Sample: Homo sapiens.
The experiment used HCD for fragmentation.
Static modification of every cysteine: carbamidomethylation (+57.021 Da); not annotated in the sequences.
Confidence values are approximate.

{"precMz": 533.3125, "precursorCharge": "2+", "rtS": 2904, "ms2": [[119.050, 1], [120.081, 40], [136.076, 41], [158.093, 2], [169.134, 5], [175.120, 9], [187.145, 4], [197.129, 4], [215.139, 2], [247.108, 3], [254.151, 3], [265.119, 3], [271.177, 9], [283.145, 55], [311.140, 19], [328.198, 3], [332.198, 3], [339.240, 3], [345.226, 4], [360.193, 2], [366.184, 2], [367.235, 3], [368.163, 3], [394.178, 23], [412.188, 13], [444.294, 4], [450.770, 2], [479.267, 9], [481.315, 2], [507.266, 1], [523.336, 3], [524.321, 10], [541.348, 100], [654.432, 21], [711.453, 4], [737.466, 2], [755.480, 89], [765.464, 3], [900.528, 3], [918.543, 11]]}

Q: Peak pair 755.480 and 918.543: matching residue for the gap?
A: The gap is 163.063, which matches tyrosine (Y), residue mass 163.063.

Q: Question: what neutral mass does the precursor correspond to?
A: The m/z less the proton mass (1.00728), all multiplied by 2, is 1064.610 Da.

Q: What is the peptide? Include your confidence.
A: FYTLPVGIR (prob. 0.99)

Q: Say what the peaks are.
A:
120.08,imm. F
136.08,imm. Y
158.09,y1-17
169.13,PV-28 internal
175.12,y1
187.15,TL-28 internal
197.13,PV internal
215.14,TL internal
247.11,YT-18 internal
254.15,PVG internal
265.12,YT internal
271.18,y5(2+)
283.15,a2
311.14,b2
328.20,y3-17
345.23,y3
367.24,LPVG internal
394.18,b3-18
412.19,b3
444.29,y4
450.77,y8-18(2+)
507.27,b4-18
524.32,y5-17
541.35,y5
654.43,y6
737.47,y7-18
755.48,y7
900.53,y8-18
918.54,y8